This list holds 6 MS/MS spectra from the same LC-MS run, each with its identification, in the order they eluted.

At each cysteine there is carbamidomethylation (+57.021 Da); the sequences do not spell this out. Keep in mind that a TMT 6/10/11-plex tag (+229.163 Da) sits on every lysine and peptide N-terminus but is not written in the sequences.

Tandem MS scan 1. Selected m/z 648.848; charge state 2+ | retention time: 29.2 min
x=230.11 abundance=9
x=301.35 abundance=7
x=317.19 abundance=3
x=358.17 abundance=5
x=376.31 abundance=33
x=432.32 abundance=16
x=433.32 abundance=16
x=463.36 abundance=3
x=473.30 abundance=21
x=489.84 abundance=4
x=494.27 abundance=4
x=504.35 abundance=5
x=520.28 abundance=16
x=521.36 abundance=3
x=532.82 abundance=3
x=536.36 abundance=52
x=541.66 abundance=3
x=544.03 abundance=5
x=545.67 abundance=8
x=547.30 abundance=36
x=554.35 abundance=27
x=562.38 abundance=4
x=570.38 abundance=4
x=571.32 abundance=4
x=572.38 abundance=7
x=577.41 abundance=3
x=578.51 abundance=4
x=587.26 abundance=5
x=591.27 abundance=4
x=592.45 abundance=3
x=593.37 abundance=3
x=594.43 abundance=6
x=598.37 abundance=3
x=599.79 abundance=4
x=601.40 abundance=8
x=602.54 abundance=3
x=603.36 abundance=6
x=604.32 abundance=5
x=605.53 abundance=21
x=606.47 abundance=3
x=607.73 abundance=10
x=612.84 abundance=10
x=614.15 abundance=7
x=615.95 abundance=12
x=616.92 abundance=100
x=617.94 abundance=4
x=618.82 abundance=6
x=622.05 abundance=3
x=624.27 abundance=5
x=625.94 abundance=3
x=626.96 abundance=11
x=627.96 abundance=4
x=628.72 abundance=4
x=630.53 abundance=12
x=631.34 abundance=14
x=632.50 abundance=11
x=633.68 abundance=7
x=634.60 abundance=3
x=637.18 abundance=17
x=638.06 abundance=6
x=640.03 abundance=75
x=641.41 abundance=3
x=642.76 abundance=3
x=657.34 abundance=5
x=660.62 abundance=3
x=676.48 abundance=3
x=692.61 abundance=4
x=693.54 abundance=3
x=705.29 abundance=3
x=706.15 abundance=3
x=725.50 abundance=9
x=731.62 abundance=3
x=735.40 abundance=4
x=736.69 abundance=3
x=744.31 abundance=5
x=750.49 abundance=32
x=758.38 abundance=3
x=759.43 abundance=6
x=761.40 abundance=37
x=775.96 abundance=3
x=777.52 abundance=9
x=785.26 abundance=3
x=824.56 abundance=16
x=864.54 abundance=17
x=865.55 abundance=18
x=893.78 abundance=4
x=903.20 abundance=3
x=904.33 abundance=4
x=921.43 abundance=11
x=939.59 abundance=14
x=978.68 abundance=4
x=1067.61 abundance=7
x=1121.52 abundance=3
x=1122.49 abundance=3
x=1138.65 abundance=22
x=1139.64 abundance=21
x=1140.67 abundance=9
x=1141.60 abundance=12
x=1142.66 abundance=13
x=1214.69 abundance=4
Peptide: SDDLTCK
Match confidence: 95%
Modified residues: only the fixed ones
Matched peaks: 317.19 (b1) | 376.31 (y1) | 432.32 (b2) | 536.36 (y2) | 547.30 (b3) | 640.03 (p-H2O^2) | 750.49 (y4) | 761.40 (b5) | 865.55 (y5) | 921.43 (b6)

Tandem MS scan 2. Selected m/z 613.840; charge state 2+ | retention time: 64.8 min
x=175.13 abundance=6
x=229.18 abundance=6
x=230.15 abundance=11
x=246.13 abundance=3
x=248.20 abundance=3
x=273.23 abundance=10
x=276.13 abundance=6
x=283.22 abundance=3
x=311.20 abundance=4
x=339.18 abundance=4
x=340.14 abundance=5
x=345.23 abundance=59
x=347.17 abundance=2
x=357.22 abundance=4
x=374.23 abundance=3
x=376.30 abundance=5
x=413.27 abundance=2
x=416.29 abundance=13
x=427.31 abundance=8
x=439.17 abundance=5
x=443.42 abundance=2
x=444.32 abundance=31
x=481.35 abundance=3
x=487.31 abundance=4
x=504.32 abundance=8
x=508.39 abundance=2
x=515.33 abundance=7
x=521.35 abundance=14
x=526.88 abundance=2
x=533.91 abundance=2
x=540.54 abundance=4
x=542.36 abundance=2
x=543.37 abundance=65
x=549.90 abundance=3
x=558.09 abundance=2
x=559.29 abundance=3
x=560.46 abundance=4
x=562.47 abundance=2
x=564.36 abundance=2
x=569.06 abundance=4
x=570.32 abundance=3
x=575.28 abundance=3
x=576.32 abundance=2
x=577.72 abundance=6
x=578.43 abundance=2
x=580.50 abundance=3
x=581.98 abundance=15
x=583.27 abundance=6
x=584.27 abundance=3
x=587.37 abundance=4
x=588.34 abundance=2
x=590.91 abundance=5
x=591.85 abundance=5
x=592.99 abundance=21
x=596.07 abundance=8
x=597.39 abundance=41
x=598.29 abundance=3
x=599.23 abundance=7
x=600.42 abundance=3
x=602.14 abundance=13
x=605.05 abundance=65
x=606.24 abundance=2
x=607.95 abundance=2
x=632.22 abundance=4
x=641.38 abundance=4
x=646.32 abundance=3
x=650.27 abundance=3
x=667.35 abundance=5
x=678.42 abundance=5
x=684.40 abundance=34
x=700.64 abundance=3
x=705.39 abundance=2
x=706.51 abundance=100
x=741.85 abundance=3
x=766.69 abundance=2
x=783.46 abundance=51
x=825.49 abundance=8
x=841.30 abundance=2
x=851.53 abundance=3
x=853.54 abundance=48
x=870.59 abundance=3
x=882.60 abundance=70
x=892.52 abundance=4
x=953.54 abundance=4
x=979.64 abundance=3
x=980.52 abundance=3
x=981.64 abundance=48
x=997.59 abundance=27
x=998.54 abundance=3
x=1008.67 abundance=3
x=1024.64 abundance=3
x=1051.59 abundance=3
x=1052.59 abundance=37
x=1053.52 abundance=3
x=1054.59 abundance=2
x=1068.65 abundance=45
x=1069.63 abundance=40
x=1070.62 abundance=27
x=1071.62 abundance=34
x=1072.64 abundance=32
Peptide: DVVYFQAR
Match confidence: 99%
Modified residues: only the fixed ones
Matched peaks: 175.13 (y1) | 229.18 (y2-NH3) | 246.13 (y2) | 345.23 (b1) | 357.22 (y3-NH3) | 374.23 (y3) | 416.29 (a2) | 427.31 (b2-NH3) | 444.32 (b2) | 504.32 (y4-NH3) | 515.33 (a3) | 521.35 (y4) | 543.37 (b3) | 605.05 (p-H2O^2) | 667.35 (y5-NH3) | 684.40 (y5) | 706.51 (b4) | 783.46 (y6) | 853.54 (b5) | 882.60 (y7) | 981.64 (b6) | 1052.59 (b7) | 1053.52 (b7+i)

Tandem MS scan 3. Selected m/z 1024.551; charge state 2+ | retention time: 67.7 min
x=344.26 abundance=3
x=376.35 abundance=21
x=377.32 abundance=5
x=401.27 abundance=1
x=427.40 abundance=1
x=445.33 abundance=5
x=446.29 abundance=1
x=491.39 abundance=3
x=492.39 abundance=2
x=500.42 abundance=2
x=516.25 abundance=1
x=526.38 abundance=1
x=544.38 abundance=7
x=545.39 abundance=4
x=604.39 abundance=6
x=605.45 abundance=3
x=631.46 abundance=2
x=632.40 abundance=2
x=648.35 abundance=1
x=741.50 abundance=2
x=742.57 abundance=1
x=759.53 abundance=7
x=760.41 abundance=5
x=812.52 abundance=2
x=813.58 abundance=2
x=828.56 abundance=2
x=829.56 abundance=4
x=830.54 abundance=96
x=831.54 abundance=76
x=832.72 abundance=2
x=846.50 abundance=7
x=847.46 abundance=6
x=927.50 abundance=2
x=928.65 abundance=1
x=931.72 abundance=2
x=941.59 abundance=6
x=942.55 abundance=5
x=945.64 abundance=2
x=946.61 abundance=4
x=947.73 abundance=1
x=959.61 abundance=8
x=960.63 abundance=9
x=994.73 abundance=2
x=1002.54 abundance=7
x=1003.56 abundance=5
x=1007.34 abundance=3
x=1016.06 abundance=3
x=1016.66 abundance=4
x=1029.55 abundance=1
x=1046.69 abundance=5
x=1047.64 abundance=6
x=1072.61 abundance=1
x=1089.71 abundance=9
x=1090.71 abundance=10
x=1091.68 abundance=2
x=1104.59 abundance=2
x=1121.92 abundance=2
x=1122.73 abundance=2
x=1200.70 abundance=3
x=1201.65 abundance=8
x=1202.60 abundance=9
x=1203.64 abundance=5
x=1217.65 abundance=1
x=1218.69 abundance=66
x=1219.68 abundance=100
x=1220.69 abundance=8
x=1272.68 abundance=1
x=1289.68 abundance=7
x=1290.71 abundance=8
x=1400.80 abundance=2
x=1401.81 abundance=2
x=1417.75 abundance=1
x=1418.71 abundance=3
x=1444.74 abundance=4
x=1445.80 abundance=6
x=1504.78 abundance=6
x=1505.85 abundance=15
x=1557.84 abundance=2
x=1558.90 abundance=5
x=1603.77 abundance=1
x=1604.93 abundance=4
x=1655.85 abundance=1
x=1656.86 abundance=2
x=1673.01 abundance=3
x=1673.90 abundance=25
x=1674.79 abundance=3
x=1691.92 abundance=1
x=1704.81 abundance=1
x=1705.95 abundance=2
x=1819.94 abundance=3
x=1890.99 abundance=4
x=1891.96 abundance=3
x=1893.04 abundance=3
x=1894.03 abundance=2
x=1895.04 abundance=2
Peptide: NTVSQSISGDPEIDK
Match confidence: 99%
Modified residues: only the fixed ones
Matched peaks: 344.26 (b1) | 376.35 (y1) | 377.32 (y1+i) | 445.33 (b2) | 446.29 (b2+i) | 491.39 (y2) | 526.38 (b3-H2O) | 544.38 (b3) | 604.39 (y3) | 605.45 (y3+i) | 631.46 (b4) | 741.50 (b5-H2O) | 759.53 (b5) | 813.58 (y5-NH3) | 828.56 (b6-H2O) | 829.56 (b6-NH3) | 830.54 (y5) | 846.50 (b6) | 941.59 (b7-H2O) | 959.61 (b7) | 1002.54 (y7) | 1003.56 (y7+i) | 1046.69 (b8) | 1089.71 (y8) | 1200.70 (b10-H2O) | 1201.65 (b10-NH3) | 1202.60 (y9) | 1203.64 (y9+i) | 1218.69 (b10) | 1289.68 (y10) | 1444.74 (b12) | 1504.78 (y12) | 1557.84 (b13) | 1673.01 (b14)

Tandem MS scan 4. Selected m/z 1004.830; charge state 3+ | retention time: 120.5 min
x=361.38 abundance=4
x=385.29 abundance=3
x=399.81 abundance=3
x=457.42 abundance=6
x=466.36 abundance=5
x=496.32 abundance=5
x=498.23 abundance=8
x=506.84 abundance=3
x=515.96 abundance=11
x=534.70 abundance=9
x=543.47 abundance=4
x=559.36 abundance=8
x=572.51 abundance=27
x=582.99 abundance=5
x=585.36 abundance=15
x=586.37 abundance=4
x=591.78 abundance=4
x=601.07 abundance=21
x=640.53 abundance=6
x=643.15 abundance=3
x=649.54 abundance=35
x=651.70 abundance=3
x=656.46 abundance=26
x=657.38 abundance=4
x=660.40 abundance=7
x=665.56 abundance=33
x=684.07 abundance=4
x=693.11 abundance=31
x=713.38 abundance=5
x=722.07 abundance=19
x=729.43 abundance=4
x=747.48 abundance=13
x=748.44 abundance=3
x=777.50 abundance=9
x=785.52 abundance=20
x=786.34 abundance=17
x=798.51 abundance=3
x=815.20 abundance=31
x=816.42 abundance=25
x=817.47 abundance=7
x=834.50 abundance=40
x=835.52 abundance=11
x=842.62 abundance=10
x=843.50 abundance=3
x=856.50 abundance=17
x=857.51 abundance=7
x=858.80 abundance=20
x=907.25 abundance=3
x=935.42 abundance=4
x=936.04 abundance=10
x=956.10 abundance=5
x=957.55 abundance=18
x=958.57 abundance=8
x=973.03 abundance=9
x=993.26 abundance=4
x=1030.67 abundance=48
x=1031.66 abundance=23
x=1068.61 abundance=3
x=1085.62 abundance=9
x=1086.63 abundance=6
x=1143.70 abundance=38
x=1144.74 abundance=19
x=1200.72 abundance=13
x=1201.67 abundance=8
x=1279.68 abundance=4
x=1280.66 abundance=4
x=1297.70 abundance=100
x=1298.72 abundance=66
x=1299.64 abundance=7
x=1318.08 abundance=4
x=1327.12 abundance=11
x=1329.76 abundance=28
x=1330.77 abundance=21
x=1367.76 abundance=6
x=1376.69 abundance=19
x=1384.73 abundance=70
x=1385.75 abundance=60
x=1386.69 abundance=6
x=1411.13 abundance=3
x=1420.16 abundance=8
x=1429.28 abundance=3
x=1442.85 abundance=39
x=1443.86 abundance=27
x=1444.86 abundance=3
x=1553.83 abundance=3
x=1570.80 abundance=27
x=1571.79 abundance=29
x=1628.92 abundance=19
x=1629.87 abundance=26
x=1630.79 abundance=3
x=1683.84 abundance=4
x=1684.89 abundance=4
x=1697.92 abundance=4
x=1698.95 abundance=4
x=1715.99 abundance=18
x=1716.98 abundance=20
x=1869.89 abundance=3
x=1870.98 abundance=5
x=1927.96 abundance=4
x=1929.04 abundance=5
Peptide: AEETSSPVIGELWSPDQTAEASHVSR
Match confidence: 99%
Modified residues: only the fixed ones
Matched peaks: 361.38 (y3) | 498.23 (y4) | 515.96 (b8^2) | 543.47 (y10^2) | 559.36 (b3) | 572.51 (b9^2) | 585.36 (y5) | 586.37 (y5+i) | 601.07 (y11^2 or b10^2) | 649.54 (y12^2) | 656.46 (y6) | 657.38 (y6+i) | 660.40 (b4) | 665.56 (b11^2) | 693.11 (y13^2) | 722.07 (b12^2) | 729.43 (b5-H2O) | 747.48 (b5) | 748.44 (b5+i) | 785.52 (y7) | 815.20 (b13^2) | 834.50 (b6) | 835.52 (b6+i) | 842.62 (y15^2) | 856.50 (y8) | 857.51 (y8+i) | 858.80 (b14^2) | 957.55 (y9) | 958.57 (y9+i) | 1030.67 (b8) | 1031.66 (b8+i) | 1068.61 (y10-NH3) | 1085.62 (y10) | 1086.63 (y10+i) | 1143.70 (b9) | 1144.74 (b9+i) | 1200.72 (b10 or y11) | 1279.68 (y12-H2O) | 1297.70 (y12) | 1298.72 (y12+i) | 1327.12 (b23^2) | 1329.76 (b11) | 1330.77 (b11+i) | 1384.73 (y13) | 1385.75 (y13+i) | 1442.85 (b12) | 1443.86 (b12+i) | 1553.83 (y14-NH3) | 1570.80 (y14) | 1571.79 (y14+i) | 1628.92 (b13) | 1683.84 (y15) | 1684.89 (y15+i) | 1697.92 (b14-H2O) | 1698.95 (b14-H2O+i) | 1715.99 (b14) | 1716.98 (b14+i) | 1869.89 (y17) | 1927.96 (b16) | 1929.04 (b16+i)

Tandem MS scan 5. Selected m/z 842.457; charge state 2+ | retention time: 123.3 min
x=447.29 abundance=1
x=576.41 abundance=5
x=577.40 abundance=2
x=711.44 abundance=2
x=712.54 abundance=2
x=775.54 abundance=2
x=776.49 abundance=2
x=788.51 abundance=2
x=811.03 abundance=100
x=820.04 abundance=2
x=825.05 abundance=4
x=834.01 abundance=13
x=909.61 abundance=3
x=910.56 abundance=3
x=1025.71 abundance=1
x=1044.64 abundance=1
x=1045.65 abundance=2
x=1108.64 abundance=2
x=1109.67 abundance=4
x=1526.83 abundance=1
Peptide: LGM[Oxidation]IDAFDEAK
Match confidence: 90%
Modified residues: oxidation on M3
Matched peaks: 447.29 (y2) | 576.41 (y3) | 577.40 (y3+i) | 775.54 (b5) | 909.61 (y6) | 1108.64 (b8)

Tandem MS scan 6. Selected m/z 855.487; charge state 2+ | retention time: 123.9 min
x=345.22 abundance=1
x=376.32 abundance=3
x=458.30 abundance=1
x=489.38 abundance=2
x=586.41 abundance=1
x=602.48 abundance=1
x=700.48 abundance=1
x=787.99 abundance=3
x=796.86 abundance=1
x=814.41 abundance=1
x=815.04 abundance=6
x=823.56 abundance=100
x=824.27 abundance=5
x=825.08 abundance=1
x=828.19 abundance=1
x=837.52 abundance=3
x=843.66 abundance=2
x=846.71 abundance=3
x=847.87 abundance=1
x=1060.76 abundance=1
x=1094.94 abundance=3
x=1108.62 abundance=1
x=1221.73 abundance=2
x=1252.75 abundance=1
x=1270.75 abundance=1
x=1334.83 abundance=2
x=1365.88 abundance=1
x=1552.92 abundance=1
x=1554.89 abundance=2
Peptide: DIQNM[Oxidation]NFLLK
Match confidence: 90%
Modified residues: oxidation on M5
Matched peaks: 376.32 (y1) | 586.41 (b3) | 602.48 (y3) | 700.48 (b4) | 1108.62 (b7) | 1221.73 (b8) | 1334.83 (b9)

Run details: The analysed material came from Homo sapiens. Sample details: run type: fraction series; strain: Jurkat; material: cells; health: T-cell acute lymphoblastic leukemia cell line; time: 4 hours; tmt channels: vehicle (DMSO) x3, ALV1 1 µM, ALV2 1 µM; fraction: 12. Protein digestion was performed with trypsin. Fragmentation was carried out by CID, with Orbitrap Fusion Lumos as the instrument. MS2 resolution: low (0.5 m/z tolerance).